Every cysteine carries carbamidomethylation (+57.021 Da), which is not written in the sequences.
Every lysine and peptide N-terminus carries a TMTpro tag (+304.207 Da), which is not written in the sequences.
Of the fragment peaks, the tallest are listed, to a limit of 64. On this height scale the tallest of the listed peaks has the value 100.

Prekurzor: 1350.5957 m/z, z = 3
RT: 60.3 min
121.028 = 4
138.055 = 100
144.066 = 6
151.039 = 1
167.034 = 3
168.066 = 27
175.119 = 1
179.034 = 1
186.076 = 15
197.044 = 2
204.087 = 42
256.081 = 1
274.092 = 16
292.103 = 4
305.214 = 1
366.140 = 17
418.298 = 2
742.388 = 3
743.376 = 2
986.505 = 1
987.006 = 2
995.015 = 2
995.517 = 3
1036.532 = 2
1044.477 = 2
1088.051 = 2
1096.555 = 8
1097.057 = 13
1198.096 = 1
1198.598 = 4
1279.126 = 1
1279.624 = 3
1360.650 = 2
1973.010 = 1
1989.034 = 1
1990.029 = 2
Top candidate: no confident match

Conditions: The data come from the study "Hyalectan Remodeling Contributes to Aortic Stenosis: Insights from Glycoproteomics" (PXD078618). Sample species: Homo sapiens. The sample: material: aortic valve leaflet; extract: guanidine HCl extract, glycopeptide enriched (HILIC-Z); multiplexed groups: control valve, noncalcified and calcified regions of diseased valve, pooled reference. The protease here was trypsin. Which instrument and fragmentation? Orbitrap Ascend and HCD.